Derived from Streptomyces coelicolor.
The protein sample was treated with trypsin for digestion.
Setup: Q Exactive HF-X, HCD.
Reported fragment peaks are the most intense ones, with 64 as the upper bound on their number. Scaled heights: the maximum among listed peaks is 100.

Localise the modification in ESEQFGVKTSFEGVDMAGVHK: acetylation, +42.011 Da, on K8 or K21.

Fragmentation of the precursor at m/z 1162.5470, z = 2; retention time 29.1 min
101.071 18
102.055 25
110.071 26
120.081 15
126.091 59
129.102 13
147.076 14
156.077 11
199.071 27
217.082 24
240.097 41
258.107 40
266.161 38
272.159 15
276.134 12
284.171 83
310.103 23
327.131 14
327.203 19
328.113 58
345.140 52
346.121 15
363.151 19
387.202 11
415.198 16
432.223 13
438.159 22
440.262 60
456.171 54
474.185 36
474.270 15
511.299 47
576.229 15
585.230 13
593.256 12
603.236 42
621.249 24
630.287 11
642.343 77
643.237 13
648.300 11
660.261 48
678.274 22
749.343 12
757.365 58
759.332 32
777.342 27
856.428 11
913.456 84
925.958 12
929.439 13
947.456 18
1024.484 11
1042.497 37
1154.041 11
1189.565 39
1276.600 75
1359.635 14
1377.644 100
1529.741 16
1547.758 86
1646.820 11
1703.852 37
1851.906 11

A fit to y2 at 284.171, y9 at 913.456 and y13 at 1377.644 is obtained with K8 and not with K21. K8 is the site: ESEQFGVK(+42.01)TSFEGVDMAGVHK.

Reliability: confident, 99%
Assignments:
284.171 → y2
440.262 → y4
511.299 → y5
642.343 → y6
757.365 → y7
856.428 → y8
913.456 → y9
1042.497 → y10
1189.565 → y11
1276.600 → y12
1377.644 → y13
1547.758 → y14
1646.820 → y15
1703.852 → y16
925.958 → y17^2+
217.082 → b2
346.121 → b3
474.185 → b4
621.249 → b5
678.274 → b6
777.342 → b7
129.102 → y1-18
266.161 → y2-18
1024.484 → y10-18
630.287 → y12-17^2+
1359.635 → y13-18
1529.741 → y14-18
199.071 → b2-18
328.113 → b3-18
456.171 → b4-18
603.236 → b5-18
660.261 → b6-18
759.332 → b7-18
929.439 → b8-18
102.055 → a1
593.256 → a5
749.343 → a7
1154.041 → precursor-17^2+
240.097 → internal-EQ-18
258.107 → internal-EQ
272.159 → internal-K(+42.01)T
276.134 → internal-QF
327.131 → internal-SEQ-18
327.203 → internal-GVK(+42.01)
345.140 → internal-SEQ
432.223 → internal-QFGV
474.270 → internal-FGVK(+42.01)
101.071 → imm. Q
110.071 → imm. H
120.081 → imm. F
126.091 → imm. K(ac)-17